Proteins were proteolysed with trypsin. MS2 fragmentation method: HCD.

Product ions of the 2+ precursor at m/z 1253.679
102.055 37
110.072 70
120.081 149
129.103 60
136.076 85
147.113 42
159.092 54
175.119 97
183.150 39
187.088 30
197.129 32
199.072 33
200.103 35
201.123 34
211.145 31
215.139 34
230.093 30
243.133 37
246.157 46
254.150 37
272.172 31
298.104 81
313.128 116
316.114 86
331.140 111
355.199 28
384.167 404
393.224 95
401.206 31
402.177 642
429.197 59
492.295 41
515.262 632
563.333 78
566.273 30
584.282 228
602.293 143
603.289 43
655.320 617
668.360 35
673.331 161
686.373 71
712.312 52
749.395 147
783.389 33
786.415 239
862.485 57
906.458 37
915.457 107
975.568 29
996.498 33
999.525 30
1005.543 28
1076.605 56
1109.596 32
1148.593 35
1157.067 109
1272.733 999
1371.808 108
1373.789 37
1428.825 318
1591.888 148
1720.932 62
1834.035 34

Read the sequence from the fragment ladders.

The precursor has m/z 1253.679 and charge 2+, which gives a neutral mass of 2505.343 Da.

With water plus a proton (19.018) as the starting point, the y ladder from the C-terminus reads:
y1 175.119: +156.101 = R
y2 246.157: +71.038 = A
y3 393.224: +147.067 = F
y4 492.295: +99.071 = V
y5 563.333: +71.038 = A
y? 749.395: +186.062 = a gap that could be W, or A + D, or E + G
y? 862.485: +113.090 = L/I
y? 975.568: +113.083 = L/I
y? 1076.605: +101.037 = T
y? 1272.733: +196.128 = a gap that could be P + V
y? 1371.808: +99.075 = V
y? 1428.825: +57.017 = G
y? 1591.888: +163.063 = Y
y? 1720.932: +129.044 = E
Gap between the last y ion and the whole peptide (MH+): 785.42 = a gap (residues unknown)

In the b series, reading runs from the N-terminus and begins at a proton (1.007):
b? 230.093: +229.086 = a gap that could be D + N
b? 331.140: +101.047 = T
b? 402.177: +71.037 = A
b? 515.262: +113.085 = L/I
b? 602.293: +87.031 = S
b? 673.331: +71.038 = A
b? 786.415: +113.084 = L/I
b? 915.457: +129.042 = E

From these steps alone: (229.086 Da)TALSALEYGV(196.128 Da)TLL(186.062 Da)AVFAR. L = Leu or Ile.

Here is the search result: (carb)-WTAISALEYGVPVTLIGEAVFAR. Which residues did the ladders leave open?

229.086 Da is (carb)-W, whose residues add up to 229.085.
196.128 Da is PV, whose residues add up to 196.121.
186.062 Da is GE, whose residues add up to 186.064.
The peptide's calculated mass is 2505.327 Da.

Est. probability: 99%
Explained peaks:
102.06 → imm E
120.08 → imm F
136.08 → imm Y
159.09 → imm W
175.12 → y1+
197.13 → internal VP
201.12 → internal IS
215.14 → internal TL
230.09 → b1+
243.13 → internal LE
246.16 → y2+
254.15 → internal GVP
313.13 → b2-H2O+
331.14 → b2+
384.17 → b3-H2O+
393.22 → y3+
401.21 → internal SALE
402.18 → b3+
492.30 → y4+
515.26 → b4+
563.33 → y5+
584.28 → b5-H2O+
602.29 → b5+
655.32 → b6-H2O+
673.33 → b6+
749.40 → y7+
786.42 → b7+
862.49 → y8+
915.46 → b8+
975.57 → y9+
1076.61 → y10+
1272.73 → y12+
1371.81 → y13+
1428.83 → y14+
1591.89 → y15+
1720.93 → y16+